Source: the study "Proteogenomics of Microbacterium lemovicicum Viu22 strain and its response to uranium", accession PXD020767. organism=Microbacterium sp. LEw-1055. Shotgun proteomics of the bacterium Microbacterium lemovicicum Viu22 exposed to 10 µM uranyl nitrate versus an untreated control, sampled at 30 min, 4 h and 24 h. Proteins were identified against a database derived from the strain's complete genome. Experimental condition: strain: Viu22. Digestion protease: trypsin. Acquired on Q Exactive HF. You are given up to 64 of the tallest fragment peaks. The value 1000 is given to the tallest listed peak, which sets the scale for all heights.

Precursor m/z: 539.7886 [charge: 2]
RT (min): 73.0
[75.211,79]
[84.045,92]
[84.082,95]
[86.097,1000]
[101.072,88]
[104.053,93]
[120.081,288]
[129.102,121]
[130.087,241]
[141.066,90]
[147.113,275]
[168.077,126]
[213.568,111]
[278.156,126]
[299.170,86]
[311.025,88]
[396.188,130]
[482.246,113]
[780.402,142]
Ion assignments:
147.113 → y1
278.156 → y2
482.246 → y4
780.402 → y8
299.170 → b3
129.102 → y1-H2O
130.087 → y1-NH3
168.077 → b2-H2O
396.188 → b5-NH3
101.072 → a1
84.045 → Q-NH3 immonium
84.082 → K-NH3 immonium
86.097 → L/I immonium
104.053 → M immonium
120.081 → F immonium
Top candidate: QGLGGALGFMK
Match confidence: good
Could also be: none
Formula: C48H79N13O13S
Calculated monoisotopic mass: 1077.5641 Da
Share of listed intensity explained: 89%
Bond coverage: 4 of 10
Order not shown by the fragments: Q1-L3, G4-L7, G8-F9